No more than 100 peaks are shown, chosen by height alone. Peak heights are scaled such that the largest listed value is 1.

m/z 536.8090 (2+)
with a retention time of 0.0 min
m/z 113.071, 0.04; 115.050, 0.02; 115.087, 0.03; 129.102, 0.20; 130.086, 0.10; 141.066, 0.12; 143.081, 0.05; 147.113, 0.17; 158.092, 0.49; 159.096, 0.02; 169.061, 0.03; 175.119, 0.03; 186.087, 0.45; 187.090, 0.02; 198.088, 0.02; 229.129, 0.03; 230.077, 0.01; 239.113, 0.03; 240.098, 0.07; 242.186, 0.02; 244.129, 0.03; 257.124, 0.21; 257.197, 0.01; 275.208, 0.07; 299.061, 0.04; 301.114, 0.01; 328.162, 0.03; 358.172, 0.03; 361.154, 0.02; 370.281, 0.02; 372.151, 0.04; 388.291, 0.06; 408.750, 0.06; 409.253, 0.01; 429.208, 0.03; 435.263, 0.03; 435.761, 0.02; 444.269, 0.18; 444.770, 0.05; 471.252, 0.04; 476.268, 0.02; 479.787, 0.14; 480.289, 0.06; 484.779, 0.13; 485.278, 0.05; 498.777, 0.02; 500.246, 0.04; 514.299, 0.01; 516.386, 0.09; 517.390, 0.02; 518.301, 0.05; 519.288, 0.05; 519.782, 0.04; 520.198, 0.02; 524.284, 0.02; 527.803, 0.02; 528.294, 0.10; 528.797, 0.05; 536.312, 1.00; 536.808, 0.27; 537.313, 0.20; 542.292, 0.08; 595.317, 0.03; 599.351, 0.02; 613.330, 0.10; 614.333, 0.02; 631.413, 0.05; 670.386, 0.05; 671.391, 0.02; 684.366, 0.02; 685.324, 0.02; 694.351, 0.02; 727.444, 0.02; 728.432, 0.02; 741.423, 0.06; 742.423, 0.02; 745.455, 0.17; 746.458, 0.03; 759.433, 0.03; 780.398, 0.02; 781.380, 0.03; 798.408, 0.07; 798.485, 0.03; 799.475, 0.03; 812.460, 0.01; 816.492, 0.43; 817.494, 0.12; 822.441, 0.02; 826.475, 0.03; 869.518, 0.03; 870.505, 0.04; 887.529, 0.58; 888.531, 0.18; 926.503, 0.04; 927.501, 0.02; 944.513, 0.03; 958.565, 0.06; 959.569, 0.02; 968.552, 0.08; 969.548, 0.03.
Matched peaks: 147.11 y1 +K | 275.21 y2 +K | 388.29 y3 +L | 516.39 y4 +K | 631.41 y5 +D | 745.46 y6 +N | 816.49 y7 +A | 408.75 y7^2 | 887.53 y8 +A | 444.27 y8^2 | 958.57 y9 +A | 479.79 y9^2 | 186.09 b2 +NA | 257.12 b3 +A | 328.16 b4 +A | 685.32 b7 +NDK | 798.41 b8 +L | 926.50 b9 +K | 129.10 y1-H2O | 130.09 y1-NH3 | 257.20 y2-H2O | 370.28 y3-H2O | 727.44 y6-H2O | 728.43 y6-NH3 | 798.49 y7-H2O | 869.52 y8-H2O | 870.51 y8-NH3 | 435.26 y8-H2O^2 | 169.06 b2-NH3 | 239.11 b3-H2O | 240.10 b3-NH3 | 780.40 b8-H2O | 781.38 b8-NH3 | 158.09 a2 | 229.13 a3 | 527.80 precursor-H2O^2 | 528.29 precursor-NH3^2 | 536.81 precursor^2 | 115.09 AA-CO internal | 143.08 AA internal | 230.08 ND internal | 242.19 KL internal | 244.13 DK internal | 301.11 AND internal | 358.17 NDK internal | 372.15 AAND internal | 429.21 ANDK internal | 471.25 NDKL internal | 159.10 a2+i | 187.09 b2+i | 409.25 y7^2+i | 435.76 y8-H2O^2+i | 444.77 y8^2+i | 480.29 y9^2+i | 517.39 y4+i | 528.80 precursor-NH3^2+i | 537.31 precursor^2+i | 746.46 y6+i | 817.49 y7+i | 888.53 y8+i | 927.50 b9+i | 959.57 y9+i
Candidate sequences:
1) NAAANDKLKK: secure, 99%
Mods: none | Molecular formula: C45H81N15O15 | Error: -0.2 ppm | Matched intensity: 70% | Backbone bonds with an ion: 9 of 9 | Residues whose order the peaks leave open: none

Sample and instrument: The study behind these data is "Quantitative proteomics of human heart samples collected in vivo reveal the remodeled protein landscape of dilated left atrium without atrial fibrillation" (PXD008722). The sample was obtained from Homo sapiens. Recorded for this sample: material: right atrium biopsy; clinical group: mitral valve regurgitation; fraction: 4. The enzyme used for digestion was trypsin. The fragmentation method was HCD, and the measurements were made on Q Exactive.